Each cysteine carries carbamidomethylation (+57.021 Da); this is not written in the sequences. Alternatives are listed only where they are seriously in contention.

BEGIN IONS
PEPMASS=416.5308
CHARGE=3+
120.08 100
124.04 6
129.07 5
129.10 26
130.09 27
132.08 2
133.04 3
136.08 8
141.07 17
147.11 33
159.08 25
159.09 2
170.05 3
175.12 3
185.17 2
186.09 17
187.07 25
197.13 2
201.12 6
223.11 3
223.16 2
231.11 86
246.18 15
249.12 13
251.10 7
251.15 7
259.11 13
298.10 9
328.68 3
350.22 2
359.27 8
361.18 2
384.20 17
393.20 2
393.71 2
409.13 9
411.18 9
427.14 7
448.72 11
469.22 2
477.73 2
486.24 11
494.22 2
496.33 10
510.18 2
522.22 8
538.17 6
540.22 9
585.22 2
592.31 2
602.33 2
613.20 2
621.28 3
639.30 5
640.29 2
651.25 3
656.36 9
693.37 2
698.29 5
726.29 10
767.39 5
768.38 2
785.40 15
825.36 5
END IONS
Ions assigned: 147.11 = y1, 246.18 = y2, 359.27 = y3, 496.33 = y4, 656.36 = y5, 328.68 = y5++, 785.40 = y6, 393.20 = y6++, 486.24 = y8++, 129.10 = y1-H2O, 130.09 = y1-NH3, 767.39 = y6-H2O, 768.38 = y6-NH3, 384.20 = y6-H2O++, 448.72 = y7-H2O++, 259.11 = b2-H2O, 249.12 = a2, 159.08 = int. GE-CO, 187.07 = int. GE, 223.16 = int. HL-CO, 251.15 = int. HL, 298.10 = int. CH, 350.22 = int. HLV, 409.13 = int. ECH-H2O, 411.18 = int. CHL, 427.14 = int. ECH, 540.22 = int. ECHL, 120.08 = imm F, 133.04 = imm C(cam)
Proposed peptides:
- EFGEECHLVK, confident, 99%
Modifications: only the fixed ones
Elemental formula: C54H82N14O18S
Calculated mass: 1246.5652 Da
Precursor neutral mass: 1246.571 Da

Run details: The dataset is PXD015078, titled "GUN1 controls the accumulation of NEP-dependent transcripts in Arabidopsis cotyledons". Sample species: Arabidopsis thaliana. Conditions of this sample: strain: Col-0; genotype: wild type; material: seedlings (cotyledons); treatment: none (no lincomycin); time: 6 days after sowing; extract: soluble protein fraction. Proteins were proteolysed with trypsin. For these measurements the instrument was Q Exactive.